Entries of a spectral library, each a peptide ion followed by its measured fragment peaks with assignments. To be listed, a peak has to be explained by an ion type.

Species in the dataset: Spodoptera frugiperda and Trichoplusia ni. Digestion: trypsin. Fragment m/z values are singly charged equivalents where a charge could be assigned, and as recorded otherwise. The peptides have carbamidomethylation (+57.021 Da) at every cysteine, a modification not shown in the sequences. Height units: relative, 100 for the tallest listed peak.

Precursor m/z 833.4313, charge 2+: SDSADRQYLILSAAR
175.118 = 15.8 (y1) | 290.099 = 3.3 (b3) | 743.476 = 4.6 (y7) | 824.424 = 5.4 (precursor-H2O++) |
906.540 = 5.5 (y8) | 1034.596 = 5.1 (y9) | 1149.555 = 3.4 (b10) | 1190.700 = 27.4 (y10) |
1463.796 = 100.0 (y13) | 1491.742 = 5.4 (b14)
Probability: 99%